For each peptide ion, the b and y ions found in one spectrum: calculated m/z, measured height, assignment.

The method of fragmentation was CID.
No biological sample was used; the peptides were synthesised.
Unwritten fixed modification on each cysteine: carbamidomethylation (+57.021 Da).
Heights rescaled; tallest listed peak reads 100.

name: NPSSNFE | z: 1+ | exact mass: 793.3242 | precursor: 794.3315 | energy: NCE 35
Peak m/z	int	Ion
295.129	6	y2
299.135	4	b3
386.167	7	b4
409.172	2	y3
496.204	9	y4
500.210	18	b5
583.236	8	y5
647.278	100	b6
680.289	51	y6

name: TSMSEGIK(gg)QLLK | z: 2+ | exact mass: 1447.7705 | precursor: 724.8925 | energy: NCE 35
Peak m/z	int	Ion
260.197	11	y2
320.127	2	b3
373.281	11	y3
407.159	4	b4
428.784	1	y6 2+
457.295	3	y7 2+
501.340	35	y4
521.816	5	y8 2+
536.202	6	b5
538.756	6	b9 2+
565.332	26	y9 2+
593.224	4	b6
595.298	3	b10 2+
630.853	68	y10 2+
651.840	3	b11 2+
674.369	14	y11 2+
706.308	27	b7
743.477	86	y5
856.561	19	y6
913.583	100	y7
948.445	19	b8
1042.625	28	y8
1076.504	8	b9
1129.658	40	y9
1189.588	19	b10
1260.698	5	y10
1302.672	32	b11

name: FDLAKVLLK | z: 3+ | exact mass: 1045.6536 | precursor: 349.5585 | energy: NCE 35
Peak m/z	int	Ion
130.602	3	y2 2+
147.113	5	y1
236.678	13	y4 2+
260.197	9	y2
263.103	33	b2
288.163	3	b5 2+
300.726	4	y5 2+
336.244	18	y6 2+
337.697	4	b6 2+
373.281	14	y3
376.187	5	b3
392.786	100	y7 2+
447.224	6	b4
450.300	99	y8 2+
450.781	50	b8 2+
472.349	8	y4
575.319	3	b5
600.444	3	y5
671.481	4	y6
674.387	1	b6
787.471	1	b7

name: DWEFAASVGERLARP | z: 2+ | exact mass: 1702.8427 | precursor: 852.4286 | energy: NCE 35
Peak m/z	int	Ion
302.114	2	b2
431.156	3	b3
456.293	2	y4
563.820	1	y11 2+
612.394	4	y5
637.354	18	y12 2+
649.262	2	b5
701.875	4	y13 2+
720.299	2	b6
794.915	100	y14 2+
798.458	1	y7
807.331	1	b7
1248.564	2	b11
1432.686	2	b13

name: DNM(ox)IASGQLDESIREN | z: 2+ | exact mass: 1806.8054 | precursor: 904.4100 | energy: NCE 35
Peak m/z	int	Ion
377.113	2	b3
418.204	40	y3
488.241	2	y8 2+
490.197	5	b4
531.289	16	y4
552.270	20	y9 2+
561.234	9	b5
580.781	2	y10 2+
618.321	39	y5
624.297	2	y11 2+
648.266	6	b6
659.815	10	y12 2+
705.287	4	b7
716.357	4	y13 2+
747.363	40	y6
773.862	50	b14 2+
789.875	27	y14 2+
833.346	15	b8
838.383	100	b15 2+
846.896	12	y15 2+
862.390	41	y7
946.430	11	b9
975.474	35	y8
1061.457	19	b10
1103.533	9	y9
1160.554	36	y10
1190.499	25	b11
1247.586	38	y11
1277.531	4	b12
1318.623	20	y12
1390.615	15	b13
1546.717	21	b14